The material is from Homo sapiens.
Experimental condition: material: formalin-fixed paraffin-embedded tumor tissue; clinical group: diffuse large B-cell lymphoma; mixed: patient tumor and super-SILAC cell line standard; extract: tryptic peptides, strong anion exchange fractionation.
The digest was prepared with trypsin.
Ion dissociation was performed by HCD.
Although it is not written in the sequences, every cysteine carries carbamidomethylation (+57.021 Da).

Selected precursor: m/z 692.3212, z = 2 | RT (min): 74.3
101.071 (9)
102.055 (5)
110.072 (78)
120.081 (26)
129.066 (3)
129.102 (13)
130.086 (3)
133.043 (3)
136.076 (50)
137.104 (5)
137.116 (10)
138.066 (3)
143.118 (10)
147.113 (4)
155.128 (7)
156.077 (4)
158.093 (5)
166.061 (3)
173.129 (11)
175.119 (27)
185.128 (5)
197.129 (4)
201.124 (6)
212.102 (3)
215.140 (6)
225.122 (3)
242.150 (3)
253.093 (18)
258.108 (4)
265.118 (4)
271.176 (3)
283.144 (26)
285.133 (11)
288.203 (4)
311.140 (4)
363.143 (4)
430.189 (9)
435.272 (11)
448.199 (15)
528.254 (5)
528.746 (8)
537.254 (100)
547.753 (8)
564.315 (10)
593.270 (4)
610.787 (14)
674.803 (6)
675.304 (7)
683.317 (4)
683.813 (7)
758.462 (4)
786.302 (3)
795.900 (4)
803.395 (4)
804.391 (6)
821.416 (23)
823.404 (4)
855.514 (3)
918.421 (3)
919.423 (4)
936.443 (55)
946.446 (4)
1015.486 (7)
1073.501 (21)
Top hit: YFHN[+0.9840]QEEFLR
Match confidence: 99%
Modified residues: deamidation on N4; Molecular formula: C64H86N16O19; Theoretical neutral mass: 1382.6255 Da; Matched intensity: 76%; Backbone bonds with an ion: 8 of 9; Taxon: Homo sapiens; Neutral mass: 1382.628 Da; Order not fixed by the main ion series: Q5-E6
Ions assigned:
mz,ion
175.119,y1
288.203,y2
435.272,y3
564.315,y4
821.416,y6
936.443,y7
1073.501,y8
537.254,y8 2+
610.787,y9 2+
311.140,b2
448.199,b3
158.093,y1-NH3
271.176,y2-NH3
804.391,y6-NH3
919.423,y7-NH3
528.254,y8-H2O 2+
528.746,y8-NH3 2+
430.189,b3-H2O
283.144,a2
683.317,parent-H2O 2+
683.813,parent-NH3 2+
253.093,int HN[+0.9840]
258.108,int QE
285.133,int FH
101.071,imm. Q
102.055,imm. E
110.072,imm. H
120.081,imm. F
136.076,imm. Y